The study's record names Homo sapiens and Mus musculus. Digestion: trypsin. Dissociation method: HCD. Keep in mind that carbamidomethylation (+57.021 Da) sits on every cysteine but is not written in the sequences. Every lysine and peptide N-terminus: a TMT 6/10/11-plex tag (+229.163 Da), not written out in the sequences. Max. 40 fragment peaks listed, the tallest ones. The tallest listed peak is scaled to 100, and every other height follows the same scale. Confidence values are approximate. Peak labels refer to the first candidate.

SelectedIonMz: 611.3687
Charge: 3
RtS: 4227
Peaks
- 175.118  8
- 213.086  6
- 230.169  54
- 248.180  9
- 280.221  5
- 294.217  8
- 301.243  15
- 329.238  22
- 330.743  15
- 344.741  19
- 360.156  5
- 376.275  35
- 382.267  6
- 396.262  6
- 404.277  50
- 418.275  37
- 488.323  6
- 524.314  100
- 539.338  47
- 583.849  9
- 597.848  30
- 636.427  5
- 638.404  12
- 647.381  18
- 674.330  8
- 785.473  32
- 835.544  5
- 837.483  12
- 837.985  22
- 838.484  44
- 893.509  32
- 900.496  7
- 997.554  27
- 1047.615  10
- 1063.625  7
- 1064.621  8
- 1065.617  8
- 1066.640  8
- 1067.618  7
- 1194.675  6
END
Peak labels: int. PD (213.086); cleaved tag (230.169); b1^2 (294.217); b2^2 (344.741); int. FPD (360.156); y1 (376.275); b3^2 (418.275); b5^2 (524.314); y2 (539.338); b6^2 (597.848); y3 (638.404); b7^2 (647.381); y4 (785.473); b3 (835.544); y5 (900.496); y6 (997.554); b5 (1047.615)
Candidate sequences:
1. KTFPDFVYK (99%)
Modifications: only the fixed ones
Molecular formula: C81[13C]12H141N14[15N]3O20
Calculated mass: 1831.0852 Da
Mass error: -0.5 ppm
Cleavages seen: 8 of 8
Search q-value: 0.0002
Precursor neutral mass: 1831.084 Da
Order taken from the database: none